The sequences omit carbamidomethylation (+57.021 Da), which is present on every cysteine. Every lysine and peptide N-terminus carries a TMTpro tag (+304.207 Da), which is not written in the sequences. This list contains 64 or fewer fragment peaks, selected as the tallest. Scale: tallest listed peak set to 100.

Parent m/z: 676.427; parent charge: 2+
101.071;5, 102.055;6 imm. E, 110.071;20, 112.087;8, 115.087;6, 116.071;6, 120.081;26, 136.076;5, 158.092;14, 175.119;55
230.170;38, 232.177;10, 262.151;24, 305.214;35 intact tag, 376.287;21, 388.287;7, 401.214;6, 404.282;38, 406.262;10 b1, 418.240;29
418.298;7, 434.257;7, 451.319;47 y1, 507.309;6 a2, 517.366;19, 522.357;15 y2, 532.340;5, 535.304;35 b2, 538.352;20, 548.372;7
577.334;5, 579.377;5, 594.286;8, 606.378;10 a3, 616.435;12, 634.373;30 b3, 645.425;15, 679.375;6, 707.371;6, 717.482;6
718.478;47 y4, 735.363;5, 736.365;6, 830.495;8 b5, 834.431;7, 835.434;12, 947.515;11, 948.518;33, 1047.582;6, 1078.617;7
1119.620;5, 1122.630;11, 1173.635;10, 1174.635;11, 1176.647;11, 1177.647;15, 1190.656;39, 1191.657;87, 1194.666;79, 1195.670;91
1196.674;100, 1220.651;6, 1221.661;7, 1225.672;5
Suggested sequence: TEVPVAK
Confidence: high, 95%
Modified residues: only the fixed ones
Molecular formula: C49[13C]14H108N10[15N]4O17
Calculated mass: 1350.8368 Da
Matched intensity: 20%
Neutral mass: 1350.839 Da

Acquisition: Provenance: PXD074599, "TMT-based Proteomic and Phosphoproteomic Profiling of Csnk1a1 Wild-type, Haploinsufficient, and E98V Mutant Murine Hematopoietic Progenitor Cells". The specimen is from Mus musculus. The study profiles the proteome and phosphoproteome of murine hematopoietic progenitor cells carrying different Csnk1a1 genotypes: wild type, heterozygous floxed, Cre-excised haploinsufficient (modelling del(5q) MDS) and the E98V point mutant. All genotypes were multiplexed with TMTpro 16-plex labelling, and the pooled peptides were high-pH fractionated, with phosphopeptides enriched for the phosphoproteome. Conditions of this sample: material: hematopoietic progenitor cells; extract: total proteome; mixed genotypes: Csnk1a1 wild type, heterozygous floxed, haploinsufficient, E98V mutant; fraction: 28. For digestion, trypsin was used. MS instrument: Orbitrap Exploris 480 | fragmentation: HCD.